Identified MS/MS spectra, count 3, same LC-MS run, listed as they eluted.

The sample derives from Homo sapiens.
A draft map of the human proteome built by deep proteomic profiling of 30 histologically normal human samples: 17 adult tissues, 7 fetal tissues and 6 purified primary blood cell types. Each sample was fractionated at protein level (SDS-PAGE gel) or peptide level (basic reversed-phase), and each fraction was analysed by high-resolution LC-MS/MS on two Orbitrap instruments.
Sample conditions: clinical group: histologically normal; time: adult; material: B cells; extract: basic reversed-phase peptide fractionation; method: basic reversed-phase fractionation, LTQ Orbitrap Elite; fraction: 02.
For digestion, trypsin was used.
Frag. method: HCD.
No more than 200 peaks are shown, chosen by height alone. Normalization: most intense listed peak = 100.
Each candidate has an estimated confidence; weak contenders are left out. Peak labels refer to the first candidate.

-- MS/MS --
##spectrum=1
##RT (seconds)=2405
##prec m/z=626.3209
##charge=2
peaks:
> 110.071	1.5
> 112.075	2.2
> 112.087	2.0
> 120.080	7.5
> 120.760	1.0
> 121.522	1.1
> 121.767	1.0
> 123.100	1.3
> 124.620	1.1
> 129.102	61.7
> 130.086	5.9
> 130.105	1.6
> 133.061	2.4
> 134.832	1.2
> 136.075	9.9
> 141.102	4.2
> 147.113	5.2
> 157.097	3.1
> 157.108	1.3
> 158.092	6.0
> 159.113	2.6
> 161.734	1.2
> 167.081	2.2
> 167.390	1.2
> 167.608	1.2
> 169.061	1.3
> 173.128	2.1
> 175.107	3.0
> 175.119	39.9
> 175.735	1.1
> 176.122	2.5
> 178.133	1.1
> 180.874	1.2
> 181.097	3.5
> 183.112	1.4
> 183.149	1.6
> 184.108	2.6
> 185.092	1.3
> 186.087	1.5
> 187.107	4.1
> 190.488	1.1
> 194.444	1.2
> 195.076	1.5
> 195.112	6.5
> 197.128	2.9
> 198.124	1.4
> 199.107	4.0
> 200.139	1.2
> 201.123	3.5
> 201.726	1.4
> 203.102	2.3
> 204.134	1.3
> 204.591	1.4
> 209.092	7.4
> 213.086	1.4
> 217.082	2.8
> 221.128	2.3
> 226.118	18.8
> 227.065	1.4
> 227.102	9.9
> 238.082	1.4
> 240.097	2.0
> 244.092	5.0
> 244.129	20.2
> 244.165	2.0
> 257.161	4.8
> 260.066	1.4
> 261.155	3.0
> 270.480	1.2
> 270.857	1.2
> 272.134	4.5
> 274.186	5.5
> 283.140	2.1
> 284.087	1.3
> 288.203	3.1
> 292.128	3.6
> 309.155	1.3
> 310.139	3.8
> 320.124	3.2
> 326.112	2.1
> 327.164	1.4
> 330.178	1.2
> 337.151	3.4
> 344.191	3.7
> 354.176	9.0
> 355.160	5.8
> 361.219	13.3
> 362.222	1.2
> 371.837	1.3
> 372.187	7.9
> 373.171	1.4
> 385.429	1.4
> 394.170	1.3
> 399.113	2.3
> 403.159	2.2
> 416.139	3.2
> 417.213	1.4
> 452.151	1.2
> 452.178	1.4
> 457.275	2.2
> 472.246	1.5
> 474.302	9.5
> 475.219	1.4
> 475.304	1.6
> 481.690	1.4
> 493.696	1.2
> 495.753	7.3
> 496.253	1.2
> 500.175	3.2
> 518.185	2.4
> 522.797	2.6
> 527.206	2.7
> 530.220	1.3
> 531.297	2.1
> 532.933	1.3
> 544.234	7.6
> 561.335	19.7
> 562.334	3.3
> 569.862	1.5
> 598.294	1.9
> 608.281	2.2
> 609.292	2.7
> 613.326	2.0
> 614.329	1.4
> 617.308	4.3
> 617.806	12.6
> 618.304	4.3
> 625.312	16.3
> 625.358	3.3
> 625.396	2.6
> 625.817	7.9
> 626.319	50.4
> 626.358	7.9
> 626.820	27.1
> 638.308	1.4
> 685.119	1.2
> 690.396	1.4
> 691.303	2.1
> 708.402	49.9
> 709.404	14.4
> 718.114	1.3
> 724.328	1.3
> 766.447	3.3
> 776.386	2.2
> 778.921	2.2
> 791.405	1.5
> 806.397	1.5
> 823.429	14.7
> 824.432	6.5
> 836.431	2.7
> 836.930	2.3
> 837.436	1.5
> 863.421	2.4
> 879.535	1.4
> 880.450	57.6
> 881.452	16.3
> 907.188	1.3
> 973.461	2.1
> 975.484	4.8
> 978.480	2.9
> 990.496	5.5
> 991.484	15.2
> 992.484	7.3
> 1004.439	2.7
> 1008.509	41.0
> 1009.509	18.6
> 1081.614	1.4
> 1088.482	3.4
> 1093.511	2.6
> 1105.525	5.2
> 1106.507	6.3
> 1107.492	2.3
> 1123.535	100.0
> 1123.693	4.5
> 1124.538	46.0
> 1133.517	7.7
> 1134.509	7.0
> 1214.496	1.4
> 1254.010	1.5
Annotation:
| m/z | ion |
|---|---|
| 1123.535 | y10 |
| 880.450 | y8 |
| 626.319 | p^2+ |
| 708.402 | y6 |
| 1124.538 | y10 M+1 |
| 1008.509 | y9 |
| 175.119 | y1 |
| 626.820 | p^2+ M+1 |
| 244.129 | b2 |
| 561.335 | y5 |
| 226.118 | b2-18 |
| 1009.509 | y9 M+1 |
| 881.452 | y8 M+1 |
| 991.484 | y9-17 |
| 823.429 | y7 |
| 709.404 | y6 M+1 |
| 361.219 | y3 |
| 617.806 | p-17^2+ |
| 227.102 | b2-17 |
| 474.302 | y4 |
| 354.176 | b3-18 |
| 372.187 | b3 |
| 544.234 | b5 |
| 120.080 | immonium F |
| 495.753 | y9-18^2+ |
| 992.484 | y9-17 M+1 |
| 824.432 | y7 M+1 |
| 1106.507 | y10-17 |
| 158.092 | y1-17 |
| 355.160 | b3-17 |
| 990.496 | y9-18 |
| 274.186 | y2 |
| 1105.525 | y10-18 |
| 244.092 | internal N[Deamidated]Q |
| 257.161 | y2-17 |
| 618.304 | p-17^2+ M+1 |
| 617.308 | p-18^2+ |
| 187.107 | internal SV |
| 344.191 | a3 |
| 201.123 | internal SL |
| 337.151 | b6-18^2+ |
| 562.334 | y5 M+1 |
| 416.139 | internal N[Deamidated]QGD |
| 320.124 | internal GDF |
| 527.206 | b5-17 |
| 159.113 | internal SV-28 |
| 176.122 | y1 M+1 |
| 863.421 | y8-17 |
| 457.275 | y4-17 |
| 173.128 | internal SL-28 |
| 691.303 | b6 |
| 112.087 | immonium R-17 |
| 475.304 | y4 M+1 |
| 186.087 | internal QG |
| 806.397 | y7-17 |
| 183.112 | internal SL-18 |
| 690.396 | y6-18 |
| 157.108 | y1-18 |
| 362.222 | y3 M+1 |
| 496.253 | y9-18^2+ M+1 |
Best match: KN[Deamidated]QGDFSLSVR
Conf.: 99%
Monoisotopic mass: 1250.6255 Da | Bond coverage: 10 of 10 | Species: Homo sapiens | Neutral mass: 1250.627 Da | Order taken from the database: none

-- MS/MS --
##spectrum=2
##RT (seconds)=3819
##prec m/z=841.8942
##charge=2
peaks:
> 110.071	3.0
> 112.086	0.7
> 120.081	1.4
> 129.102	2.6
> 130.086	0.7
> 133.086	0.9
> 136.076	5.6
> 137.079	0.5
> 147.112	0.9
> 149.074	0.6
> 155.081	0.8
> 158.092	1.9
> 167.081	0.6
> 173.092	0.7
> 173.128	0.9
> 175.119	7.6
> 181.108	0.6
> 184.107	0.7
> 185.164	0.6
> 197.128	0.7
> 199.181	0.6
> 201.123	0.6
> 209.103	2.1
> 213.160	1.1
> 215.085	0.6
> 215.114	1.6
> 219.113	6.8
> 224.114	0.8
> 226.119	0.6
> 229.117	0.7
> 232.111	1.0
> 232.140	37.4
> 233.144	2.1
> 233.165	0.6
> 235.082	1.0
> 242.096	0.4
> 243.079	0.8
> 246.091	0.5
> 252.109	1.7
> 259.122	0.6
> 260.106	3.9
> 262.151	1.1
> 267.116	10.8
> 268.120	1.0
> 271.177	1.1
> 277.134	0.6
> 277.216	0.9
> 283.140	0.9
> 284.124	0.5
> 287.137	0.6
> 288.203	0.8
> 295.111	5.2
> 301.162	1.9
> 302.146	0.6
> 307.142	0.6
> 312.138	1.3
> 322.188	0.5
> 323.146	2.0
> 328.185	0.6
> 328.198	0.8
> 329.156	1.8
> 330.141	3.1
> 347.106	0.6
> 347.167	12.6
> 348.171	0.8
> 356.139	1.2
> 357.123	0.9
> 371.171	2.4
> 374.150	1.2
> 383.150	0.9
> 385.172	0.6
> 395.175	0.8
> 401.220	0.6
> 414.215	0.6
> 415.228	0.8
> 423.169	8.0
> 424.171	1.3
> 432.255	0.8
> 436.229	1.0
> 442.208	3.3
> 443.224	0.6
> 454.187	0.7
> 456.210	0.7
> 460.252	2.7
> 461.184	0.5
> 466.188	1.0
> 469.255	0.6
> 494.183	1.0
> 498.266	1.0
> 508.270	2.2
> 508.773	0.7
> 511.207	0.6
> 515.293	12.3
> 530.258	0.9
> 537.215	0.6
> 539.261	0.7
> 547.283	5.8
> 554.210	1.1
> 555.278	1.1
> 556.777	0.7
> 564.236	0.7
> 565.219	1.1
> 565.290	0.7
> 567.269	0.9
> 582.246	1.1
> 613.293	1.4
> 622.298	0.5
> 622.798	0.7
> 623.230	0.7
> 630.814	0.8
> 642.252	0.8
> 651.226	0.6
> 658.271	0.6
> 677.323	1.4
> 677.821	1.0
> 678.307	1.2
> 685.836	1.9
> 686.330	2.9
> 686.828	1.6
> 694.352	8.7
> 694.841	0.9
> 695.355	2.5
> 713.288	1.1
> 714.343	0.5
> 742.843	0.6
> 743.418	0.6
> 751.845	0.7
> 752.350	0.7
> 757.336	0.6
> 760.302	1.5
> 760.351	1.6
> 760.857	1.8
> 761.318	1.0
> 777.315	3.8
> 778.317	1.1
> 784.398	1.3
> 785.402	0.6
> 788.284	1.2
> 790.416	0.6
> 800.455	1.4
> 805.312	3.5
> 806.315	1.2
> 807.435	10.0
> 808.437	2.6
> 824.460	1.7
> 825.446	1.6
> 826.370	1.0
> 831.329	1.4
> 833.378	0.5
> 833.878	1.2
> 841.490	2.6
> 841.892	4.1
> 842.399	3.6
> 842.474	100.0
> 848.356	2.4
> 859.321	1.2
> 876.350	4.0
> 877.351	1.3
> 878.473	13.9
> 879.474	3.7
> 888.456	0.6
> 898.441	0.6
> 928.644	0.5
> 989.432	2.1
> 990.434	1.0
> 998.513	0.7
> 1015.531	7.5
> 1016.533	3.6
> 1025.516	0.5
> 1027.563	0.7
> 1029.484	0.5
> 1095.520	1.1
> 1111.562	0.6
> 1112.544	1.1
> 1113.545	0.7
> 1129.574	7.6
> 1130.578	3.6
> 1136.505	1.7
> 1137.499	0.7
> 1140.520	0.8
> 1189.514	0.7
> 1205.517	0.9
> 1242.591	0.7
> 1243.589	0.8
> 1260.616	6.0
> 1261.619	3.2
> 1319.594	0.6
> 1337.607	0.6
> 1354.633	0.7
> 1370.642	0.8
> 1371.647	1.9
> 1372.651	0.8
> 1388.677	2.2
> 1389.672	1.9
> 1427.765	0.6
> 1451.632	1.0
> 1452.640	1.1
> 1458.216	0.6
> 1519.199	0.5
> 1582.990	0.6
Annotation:
| m/z | ion |
|---|---|
| 232.140 | y2 |
| 878.473 | y8 |
| 347.167 | y3 |
| 267.116 | a2 |
| 807.435 | y7 |
| 694.352 | y6 |
| 423.169 | b3 |
| 1129.574 | y10 |
| 175.119 | y1 |
| 1015.531 | y9 |
| 1260.616 | y11 |
| 547.283 | y5 |
| 136.076 | immonium Y |
| 295.111 | b2 |
| 841.892 | p^2+ |
| 876.350 | b7 |
| 260.106 | internal MQ |
| 777.315 | a6 |
| 879.474 | y8 M+1 |
| 842.399 | p^2+ M+1 |
| 1130.578 | y10 M+1 |
| 1016.533 | y9 M+1 |
| 805.312 | b6 |
| 1261.619 | y11 M+1 |
| 330.141 | y3-17 |
| 110.071 | immonium H |
| 686.330 | y12-17^2+ |
| 460.252 | y4 |
| 808.437 | y7 M+1 |
| 695.355 | y6 M+1 |
| 848.356 | a7 |
| 508.270 | y9^2+ |
| 1388.677 | y12 |
| 233.144 | y2 M+1 |
| 989.432 | b8 |
| 209.103 | internal HA |
| 323.146 | internal NHA |
| 158.092 | y1-17 |
| 1371.647 | y12-17 |
| 685.836 | y12-18^2+ |
| 1389.672 | y12 M+1 |
| 329.156 | y3-18 |
| 1136.505 | b9 |
| 252.109 | internal NH |
| 686.828 | y12-17^2+ M+1 |
| 215.114 | y2-17 |
| 120.081 | immonium F |
| 677.323 | y6-17 |
| 424.171 | b3 M+1 |
| 877.351 | b7 M+1 |
| 806.315 | b6 M+1 |
| 788.284 | b6-17 |
| 859.321 | b7-17 |
| 374.150 | internal QMN |
| 1112.544 | y10-17 |
| 554.210 | b4 |
| 1452.640 | b12 M+1 |
| 778.317 | a6 M+1 |
| 436.229 | internal NHAL |
| 232.111 | internal MQ-28 |
| 990.434 | b8 M+1 |
| 268.120 | a2 M+1 |
| 1451.632 | b12 |
| 173.128 | internal SL-28 |
| 694.841 | y12^2+ |
| 383.150 | internal MNH |
| 530.258 | y5-17 |
| 1205.517 | b10-18 |
| 1372.651 | y12-17 M+1 |
| 1243.589 | y11-17 |
| 224.114 | internal NH-28 |
| 348.171 | y3 M+1 |
| 395.175 | a3 |
| 630.814 | y11^2+ |
| 1137.499 | b9 M+1 |
| 112.086 | immonium R-17 |
| 229.117 | internal LN[Deamidated] |
| 454.187 | internal MNHA |
| 565.290 | y10^2+ |
| 622.798 | y11-17^2+ M+1 |
| 752.350 | y13-17^2+ M+1 |
| 751.845 | y13-17^2+ |
| 998.513 | y9-17 |
| 1113.545 | y10-17 M+1 |
| 508.773 | y9^2+ M+1 |
| 556.777 | y10-17^2+ |
| 443.224 | y4-17 |
| 469.255 | internal HALF |
| 181.108 | internal HA-28 |
| 511.207 | internal QMNH |
| 1319.594 | b11-17 |
| 651.226 | b5-17 |
| 201.123 | internal SL |
| 1111.562 | y10-18 |
| 790.416 | y7-17 |
| 137.079 | immonium Y M+1 |
| 322.188 | internal HAL |
| 833.378 | p-17^2+ |
| 246.091 | internal MN |
| 622.298 | y11-17^2+ |
Best match: YMQMNHALFSLN[Deamidated]GR
Conf.: 99%
Monoisotopic mass: 1681.7705 Da | Bond coverage: 12 of 13 | Species: Homo sapiens | Neutral mass: 1681.774 Da | Order taken from the database: Y1-M2

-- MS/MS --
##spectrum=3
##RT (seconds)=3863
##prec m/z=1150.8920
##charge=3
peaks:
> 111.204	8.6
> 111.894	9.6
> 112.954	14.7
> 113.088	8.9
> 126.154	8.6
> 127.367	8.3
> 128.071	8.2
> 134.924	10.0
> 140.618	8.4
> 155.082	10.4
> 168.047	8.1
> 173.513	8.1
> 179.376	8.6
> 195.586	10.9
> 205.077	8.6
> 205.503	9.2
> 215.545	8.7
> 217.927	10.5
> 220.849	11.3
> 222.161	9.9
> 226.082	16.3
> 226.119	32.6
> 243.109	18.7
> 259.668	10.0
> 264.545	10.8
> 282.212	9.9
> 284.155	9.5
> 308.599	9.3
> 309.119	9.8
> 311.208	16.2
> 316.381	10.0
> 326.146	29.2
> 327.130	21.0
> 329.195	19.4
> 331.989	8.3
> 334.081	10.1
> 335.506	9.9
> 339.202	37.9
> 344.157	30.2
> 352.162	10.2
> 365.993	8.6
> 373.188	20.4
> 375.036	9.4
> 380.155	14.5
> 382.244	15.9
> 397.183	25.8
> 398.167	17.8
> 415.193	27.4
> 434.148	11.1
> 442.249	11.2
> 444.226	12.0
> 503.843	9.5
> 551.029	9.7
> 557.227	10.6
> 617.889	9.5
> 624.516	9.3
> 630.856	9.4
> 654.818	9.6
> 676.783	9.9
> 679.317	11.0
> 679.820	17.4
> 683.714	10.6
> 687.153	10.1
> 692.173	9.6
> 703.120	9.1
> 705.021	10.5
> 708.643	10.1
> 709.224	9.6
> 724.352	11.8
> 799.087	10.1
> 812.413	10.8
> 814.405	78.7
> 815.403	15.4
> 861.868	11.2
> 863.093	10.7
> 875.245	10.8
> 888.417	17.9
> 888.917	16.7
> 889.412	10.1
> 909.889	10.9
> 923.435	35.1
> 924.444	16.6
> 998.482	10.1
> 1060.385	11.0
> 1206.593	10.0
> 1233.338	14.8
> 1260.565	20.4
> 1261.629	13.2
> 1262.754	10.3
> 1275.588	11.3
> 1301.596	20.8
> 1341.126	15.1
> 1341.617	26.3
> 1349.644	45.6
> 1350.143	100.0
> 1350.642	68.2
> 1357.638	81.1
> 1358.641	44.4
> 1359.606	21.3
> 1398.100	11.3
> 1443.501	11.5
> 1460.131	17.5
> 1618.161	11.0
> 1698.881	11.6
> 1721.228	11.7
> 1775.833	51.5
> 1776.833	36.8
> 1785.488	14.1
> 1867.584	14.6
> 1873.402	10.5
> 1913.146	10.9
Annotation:
| m/z | ion |
|---|---|
| 1350.143 | y26^2+ M+1 |
| 1357.638 | y13 |
| 814.405 | y8 |
| 1350.642 | y26^2+ M+2 |
| 1775.833 | y17 |
| 1349.644 | y26^2+ |
| 1358.641 | y13 M+1 |
| 339.202 | internal PGAL |
| 1776.833 | y17 M+1 |
| 226.119 | internal APG |
| 344.157 | b3 |
| 326.146 | b3-18 |
| 415.193 | b4 |
| 1341.617 | y26-17^2+ M+1 |
| 397.183 | b4-18 |
| 327.130 | b3-17 |
| 329.195 | y3 |
| 243.109 | b2 |
| 888.417 | y17^2+ |
| 398.167 | b4-17 |
| 679.820 | y13^2+ M+1 |
| 888.917 | y17^2+ M+1 |
| 226.082 | b2-17 |
| 815.403 | y8 M+1 |
| 1341.126 | y26-17^2+ |
| 1261.629 | b25^2+ |
| 679.317 | y13^2+ |
| 889.412 | y17^2+ M+2 |
Best match: QNTAPGALPPDTLAEAQPPSHPPSFN[Deamidated]GEGLEGPR
Conf.: 85%
Other possibilities: something unlisted, probability 15%
Monoisotopic mass: 3449.6488 Da | Bond coverage: 9 of 33 | Species: Homo sapiens | Neutral mass: 3449.654 Da | Order taken from the database: Q1-N2, P5-L8, P9-Q17, P18-H21, P22-F25, G27-E31, G32-R34